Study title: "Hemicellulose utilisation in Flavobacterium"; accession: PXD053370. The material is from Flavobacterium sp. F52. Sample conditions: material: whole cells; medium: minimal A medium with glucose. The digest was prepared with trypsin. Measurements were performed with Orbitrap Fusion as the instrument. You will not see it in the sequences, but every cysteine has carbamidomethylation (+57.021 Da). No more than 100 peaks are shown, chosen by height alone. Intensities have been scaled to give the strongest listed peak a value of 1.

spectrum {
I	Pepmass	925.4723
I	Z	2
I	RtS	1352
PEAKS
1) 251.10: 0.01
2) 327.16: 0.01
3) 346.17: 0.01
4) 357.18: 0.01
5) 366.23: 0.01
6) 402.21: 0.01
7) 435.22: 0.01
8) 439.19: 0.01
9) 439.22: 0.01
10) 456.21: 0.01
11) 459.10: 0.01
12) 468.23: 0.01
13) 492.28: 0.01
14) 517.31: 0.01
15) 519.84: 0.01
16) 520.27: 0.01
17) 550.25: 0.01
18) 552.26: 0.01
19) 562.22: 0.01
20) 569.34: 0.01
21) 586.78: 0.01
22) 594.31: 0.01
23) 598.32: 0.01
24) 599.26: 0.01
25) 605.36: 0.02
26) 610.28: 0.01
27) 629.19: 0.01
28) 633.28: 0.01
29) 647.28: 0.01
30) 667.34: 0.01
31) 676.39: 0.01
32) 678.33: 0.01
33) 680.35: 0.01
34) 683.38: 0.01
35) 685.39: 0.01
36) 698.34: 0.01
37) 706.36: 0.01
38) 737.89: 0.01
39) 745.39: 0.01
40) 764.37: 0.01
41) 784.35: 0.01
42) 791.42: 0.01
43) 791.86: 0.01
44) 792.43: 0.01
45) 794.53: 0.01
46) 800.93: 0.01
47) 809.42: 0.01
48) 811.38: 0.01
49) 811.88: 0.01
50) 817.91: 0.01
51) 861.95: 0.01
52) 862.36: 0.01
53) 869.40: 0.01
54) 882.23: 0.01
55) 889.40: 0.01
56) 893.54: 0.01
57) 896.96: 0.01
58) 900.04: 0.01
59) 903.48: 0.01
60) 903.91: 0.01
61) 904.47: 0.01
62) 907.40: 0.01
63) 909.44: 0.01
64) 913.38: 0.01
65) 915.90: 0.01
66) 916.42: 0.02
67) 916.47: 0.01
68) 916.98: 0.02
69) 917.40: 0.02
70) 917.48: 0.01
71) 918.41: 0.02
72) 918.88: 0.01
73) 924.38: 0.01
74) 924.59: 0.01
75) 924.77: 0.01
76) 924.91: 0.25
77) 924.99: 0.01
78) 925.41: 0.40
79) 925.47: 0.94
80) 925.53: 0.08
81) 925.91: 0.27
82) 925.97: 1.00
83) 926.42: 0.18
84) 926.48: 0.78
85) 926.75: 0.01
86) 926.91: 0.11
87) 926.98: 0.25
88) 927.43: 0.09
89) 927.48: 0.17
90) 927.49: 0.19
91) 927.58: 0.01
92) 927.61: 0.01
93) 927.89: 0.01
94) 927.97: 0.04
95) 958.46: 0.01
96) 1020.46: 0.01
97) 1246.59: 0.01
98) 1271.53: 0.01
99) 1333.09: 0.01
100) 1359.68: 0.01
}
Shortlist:
* KSYIIADTPGHVEYTR (prob. 90%)
Mods: none
Elemental formula: C83H128N22O26
Mass error: -3.8 ppm
Neutral mass: 1848.930 Da
Order taken from the database: K1-S2, Y3-I4, P9-H11, V12-E13, Y14-R16
Peak identities: 925.97: prec²⁺ 13C, 925.47: prec²⁺, 926.48: prec²⁺ 13C2, 926.98: prec²⁺ 13C3, 605.36: b5, 676.39: b6, 916.47: prec-H2O²⁺, 492.28: b4, 706.36: b13²⁺, 958.46: y8, 550.25: y4-H2O, 439.22: y3, 817.91: y14²⁺, 791.42: b7, 667.34: y5